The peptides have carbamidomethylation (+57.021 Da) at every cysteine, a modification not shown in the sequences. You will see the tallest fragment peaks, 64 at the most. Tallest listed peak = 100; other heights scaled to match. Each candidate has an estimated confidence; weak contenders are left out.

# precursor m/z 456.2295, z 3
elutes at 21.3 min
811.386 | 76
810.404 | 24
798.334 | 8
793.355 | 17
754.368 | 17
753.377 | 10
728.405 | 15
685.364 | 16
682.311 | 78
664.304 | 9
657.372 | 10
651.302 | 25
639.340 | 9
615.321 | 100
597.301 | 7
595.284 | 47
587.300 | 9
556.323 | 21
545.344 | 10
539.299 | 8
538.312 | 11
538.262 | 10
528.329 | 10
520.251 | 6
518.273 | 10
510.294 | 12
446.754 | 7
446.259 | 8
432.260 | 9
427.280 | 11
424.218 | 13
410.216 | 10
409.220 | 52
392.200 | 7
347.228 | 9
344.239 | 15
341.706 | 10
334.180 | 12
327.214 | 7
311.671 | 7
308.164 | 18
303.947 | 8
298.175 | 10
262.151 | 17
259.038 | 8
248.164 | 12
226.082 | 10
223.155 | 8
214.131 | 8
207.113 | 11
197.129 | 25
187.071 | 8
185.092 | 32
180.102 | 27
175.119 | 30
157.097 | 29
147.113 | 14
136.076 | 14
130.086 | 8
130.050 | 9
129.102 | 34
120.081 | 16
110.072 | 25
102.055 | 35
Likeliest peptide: GRLQTESGEFSR
Est. probability: 0.99
Close rivals: none close
Precursor mass error: +2.2 ppm | Intensity explained: 36% | Cleavages seen: 9 of 11 | Protein match: Myosin-2 (Myh2, G3UW82) | Position in protein: 1285-1296
Identified fragments: y1 (175.12) | y2 (262.15) | y3 (409.22) | y4 (538.26) | y5 (595.28) | y6 (682.31) | b2 (214.13) | b3 (327.21) | b5 (556.32) | b6 (685.36) | y4-H2O (520.25) | y6-H2O (664.30) | y7-H2O (793.36) | b5-H2O (538.31) | b5-NH3 (539.30) | b6-H2O++ (334.18) | a5 (528.33) | a6 (657.37) | Imm-E (102.06) | Imm-F (120.08)

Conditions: The sample originates from Mus musculus. The study examines brain proteome changes in a creatine transporter (Slc6a8) knockout mouse model of creatine transporter deficiency and the effect of intranasal dodecyl creatine ester treatment. Label-free proteomics was done on cortex, hippocampus, cerebellum, brain stem and muscle from wild-type, vehicle-treated knockout and treated knockout mice (8 per group). This run set holds vehicle-treated knockout and wild-type mice. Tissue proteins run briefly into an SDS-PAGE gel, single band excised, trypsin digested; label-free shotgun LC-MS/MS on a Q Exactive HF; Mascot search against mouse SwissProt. Protease for the digest: trypsin. Peptides were fragmented with HCD and the spectra were recorded on Q Exactive HF.